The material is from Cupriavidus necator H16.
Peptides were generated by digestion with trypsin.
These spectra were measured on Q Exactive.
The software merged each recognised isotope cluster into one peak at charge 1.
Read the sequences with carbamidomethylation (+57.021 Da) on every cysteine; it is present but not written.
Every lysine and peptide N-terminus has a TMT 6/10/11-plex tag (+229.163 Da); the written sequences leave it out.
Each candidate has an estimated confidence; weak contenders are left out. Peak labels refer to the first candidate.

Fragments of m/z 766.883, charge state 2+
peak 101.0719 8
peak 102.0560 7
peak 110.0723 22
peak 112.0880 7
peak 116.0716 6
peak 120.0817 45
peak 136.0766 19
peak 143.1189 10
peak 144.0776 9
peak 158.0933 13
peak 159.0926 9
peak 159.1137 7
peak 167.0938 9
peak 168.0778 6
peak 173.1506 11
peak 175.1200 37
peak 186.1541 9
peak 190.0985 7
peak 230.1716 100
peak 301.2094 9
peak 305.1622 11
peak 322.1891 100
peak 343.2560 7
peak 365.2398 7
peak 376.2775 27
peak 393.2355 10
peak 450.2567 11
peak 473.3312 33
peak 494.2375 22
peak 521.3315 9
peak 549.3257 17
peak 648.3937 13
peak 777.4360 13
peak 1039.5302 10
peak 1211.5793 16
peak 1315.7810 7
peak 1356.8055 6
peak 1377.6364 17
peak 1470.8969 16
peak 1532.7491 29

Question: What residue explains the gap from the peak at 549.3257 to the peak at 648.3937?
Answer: Taking the difference yields 99.0680, in agreement with valine (V), residue mass 99.0684.

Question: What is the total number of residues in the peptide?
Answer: 11 residues long.

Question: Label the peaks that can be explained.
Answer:
* 175.1200 = y1
* 322.1891 = y2
* 494.2375 = y4
* 393.2355 = b1
* 450.2567 = b2
* 549.3257 = b3
* 648.3937 = b4
* 777.4360 = b5
* 1039.5302 = b7
* 1211.5793 = b9
* 158.0933 = y1-NH3
* 305.1622 = y2-NH3
* 365.2398 = a1
* 521.3315 = a3
* 102.0560 = immonium E
* 112.0880 = immonium R-NH3
* 120.0817 = immonium F
* 136.0766 = immonium Y
* 230.1716 = tag ion

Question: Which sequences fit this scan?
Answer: YGVVEFDGDFR [confident]

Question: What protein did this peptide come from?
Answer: Glucose-1-phosphate thymidylyltransferase (H16_A2907, Q0K7N8), residues 144 to 154.

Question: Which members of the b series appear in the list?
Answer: b1, b2, b3, b4, b5, b7 and b9.

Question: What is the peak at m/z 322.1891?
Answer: m/z 322.1891, ion y2, the last 2 residues (FR), charge 1+.

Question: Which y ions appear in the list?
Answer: y1, y2 and y4.